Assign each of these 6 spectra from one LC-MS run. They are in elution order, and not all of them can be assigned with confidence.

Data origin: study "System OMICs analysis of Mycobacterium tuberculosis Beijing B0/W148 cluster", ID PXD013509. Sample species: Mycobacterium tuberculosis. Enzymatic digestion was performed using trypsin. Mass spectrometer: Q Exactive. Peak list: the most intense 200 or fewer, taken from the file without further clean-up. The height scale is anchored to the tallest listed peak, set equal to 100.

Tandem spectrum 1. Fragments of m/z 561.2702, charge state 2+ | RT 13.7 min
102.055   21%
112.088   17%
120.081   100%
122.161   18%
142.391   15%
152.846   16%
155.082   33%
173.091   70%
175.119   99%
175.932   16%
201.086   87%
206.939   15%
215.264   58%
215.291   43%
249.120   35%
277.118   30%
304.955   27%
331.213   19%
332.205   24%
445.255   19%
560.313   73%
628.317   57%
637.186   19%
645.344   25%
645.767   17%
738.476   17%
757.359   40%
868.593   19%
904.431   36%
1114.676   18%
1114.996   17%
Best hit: AEFEAENRR
Estimated confidence: likely, 75%
Peaks accounted for:
102.055  imm. E
112.088  imm. R-NH3
120.081  imm. F
173.091  a_2
175.119  y_1
201.086  b_2
277.118  internal EF
445.255  y_3
628.317  y_5-NH3
645.344  y_5
757.359  y_6-NH3
904.431  y_7-NH3

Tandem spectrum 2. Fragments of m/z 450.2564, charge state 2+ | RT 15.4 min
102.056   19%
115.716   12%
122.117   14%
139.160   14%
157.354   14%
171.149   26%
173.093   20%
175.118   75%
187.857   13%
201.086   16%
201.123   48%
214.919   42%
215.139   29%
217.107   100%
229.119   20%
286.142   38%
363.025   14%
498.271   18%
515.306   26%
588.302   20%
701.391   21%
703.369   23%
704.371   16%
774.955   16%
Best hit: DLGVPSRR
Estimated confidence: toss-up, 60%
Peaks accounted for:
175.118  y_1
201.123  a_2
229.119  b_2
286.142  b_3
498.271  y_4-NH3
515.306  y_4

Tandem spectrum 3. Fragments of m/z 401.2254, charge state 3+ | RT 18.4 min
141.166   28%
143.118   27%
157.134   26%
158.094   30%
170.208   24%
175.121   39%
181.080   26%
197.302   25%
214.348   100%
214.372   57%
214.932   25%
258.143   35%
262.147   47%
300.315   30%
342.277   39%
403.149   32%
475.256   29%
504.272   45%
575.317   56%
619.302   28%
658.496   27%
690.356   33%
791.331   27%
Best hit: no confident match

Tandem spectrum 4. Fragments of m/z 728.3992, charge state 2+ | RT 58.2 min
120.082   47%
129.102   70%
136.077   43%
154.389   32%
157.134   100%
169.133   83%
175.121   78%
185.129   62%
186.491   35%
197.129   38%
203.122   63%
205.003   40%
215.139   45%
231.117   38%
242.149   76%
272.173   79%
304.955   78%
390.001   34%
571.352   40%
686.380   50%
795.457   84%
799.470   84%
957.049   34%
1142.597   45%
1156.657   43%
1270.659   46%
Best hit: no peptide assigned

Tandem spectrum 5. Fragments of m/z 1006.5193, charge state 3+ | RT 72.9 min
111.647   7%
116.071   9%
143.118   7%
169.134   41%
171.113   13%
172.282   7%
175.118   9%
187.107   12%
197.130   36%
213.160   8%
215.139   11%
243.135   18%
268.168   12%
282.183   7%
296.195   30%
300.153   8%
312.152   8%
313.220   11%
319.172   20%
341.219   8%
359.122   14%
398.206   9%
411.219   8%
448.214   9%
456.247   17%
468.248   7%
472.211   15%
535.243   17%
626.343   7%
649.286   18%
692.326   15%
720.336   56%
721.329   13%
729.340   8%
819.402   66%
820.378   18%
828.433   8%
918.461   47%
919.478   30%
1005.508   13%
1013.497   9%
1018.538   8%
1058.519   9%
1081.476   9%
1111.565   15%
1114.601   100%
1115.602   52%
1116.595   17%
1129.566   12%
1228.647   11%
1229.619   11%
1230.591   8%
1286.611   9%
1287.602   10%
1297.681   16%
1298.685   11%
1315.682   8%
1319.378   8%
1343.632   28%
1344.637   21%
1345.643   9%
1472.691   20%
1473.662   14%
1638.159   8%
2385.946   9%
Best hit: not identified

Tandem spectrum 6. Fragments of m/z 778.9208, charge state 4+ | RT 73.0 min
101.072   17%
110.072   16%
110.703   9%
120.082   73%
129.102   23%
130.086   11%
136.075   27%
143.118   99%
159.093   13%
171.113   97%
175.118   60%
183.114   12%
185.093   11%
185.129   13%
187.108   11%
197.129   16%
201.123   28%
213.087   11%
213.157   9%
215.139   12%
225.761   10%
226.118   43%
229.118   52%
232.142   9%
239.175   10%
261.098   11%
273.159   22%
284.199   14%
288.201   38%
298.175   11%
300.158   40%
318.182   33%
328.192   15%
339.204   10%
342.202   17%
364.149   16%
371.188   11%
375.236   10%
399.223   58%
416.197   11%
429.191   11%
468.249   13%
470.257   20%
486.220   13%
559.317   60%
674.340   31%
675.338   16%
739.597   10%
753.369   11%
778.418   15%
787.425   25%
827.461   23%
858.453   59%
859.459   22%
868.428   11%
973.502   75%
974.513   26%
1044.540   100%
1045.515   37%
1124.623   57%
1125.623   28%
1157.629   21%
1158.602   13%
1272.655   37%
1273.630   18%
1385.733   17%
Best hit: none found
Some peaks fit a peptide that may have been co-isolated: AVIDLADALDAELAR/2 at m/z 778.42, with b_2 171.113, y_1 175.118, b_3 284.199, b_4 399.223, y_5 559.317, y_7 787.425, y_13 1385.733